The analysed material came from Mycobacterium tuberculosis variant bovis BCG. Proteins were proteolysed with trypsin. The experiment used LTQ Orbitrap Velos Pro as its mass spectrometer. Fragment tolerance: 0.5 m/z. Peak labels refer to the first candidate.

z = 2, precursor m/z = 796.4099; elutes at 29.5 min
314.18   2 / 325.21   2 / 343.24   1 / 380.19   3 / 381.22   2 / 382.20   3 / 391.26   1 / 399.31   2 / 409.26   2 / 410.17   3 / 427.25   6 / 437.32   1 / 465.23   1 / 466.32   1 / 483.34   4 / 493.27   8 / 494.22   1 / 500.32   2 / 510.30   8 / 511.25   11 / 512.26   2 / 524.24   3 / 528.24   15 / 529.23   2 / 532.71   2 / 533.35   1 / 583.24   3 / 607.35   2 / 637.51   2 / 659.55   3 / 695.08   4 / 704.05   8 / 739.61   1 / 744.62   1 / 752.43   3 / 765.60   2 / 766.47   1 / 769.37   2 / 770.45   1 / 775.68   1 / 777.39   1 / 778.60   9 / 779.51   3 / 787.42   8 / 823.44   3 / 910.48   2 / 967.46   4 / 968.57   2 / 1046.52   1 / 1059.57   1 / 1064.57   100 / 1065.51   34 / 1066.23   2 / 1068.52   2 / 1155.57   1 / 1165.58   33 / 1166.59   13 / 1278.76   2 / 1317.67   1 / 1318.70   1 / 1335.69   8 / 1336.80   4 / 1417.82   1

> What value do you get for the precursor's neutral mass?
M = (m/z − 1.00728) × 2 = 1590.805 Da.

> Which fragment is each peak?
  524.24 y4
  637.51 y5 +L
  752.43 y6 +D
  967.46 y9 +GSA
  1064.57 y10 +P
  532.71 y10++
  1165.58 y11 +T
  583.24 y11++
  1278.76 y12 +L
  1335.69 y13 +G
  704.05 y14++ +A
  427.25 b5
  528.24 b6 +T
  769.37 b9 +PGS
  1068.52 b12 +ADL
  1155.57 b13 +S
  410.17 b5-NH3
  510.30 b6-H2O
  511.25 b6-NH3
  399.31 a5
  787.42 prec-H2O++
  512.26 b6-NH3 iso1
  529.23 b6 iso1
  968.57 y9 iso1
  1065.51 y10 iso1
  1166.59 y11 iso1
  1336.80 y13 iso1

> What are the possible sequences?
NAAGLTPGSADLSYVR 0.99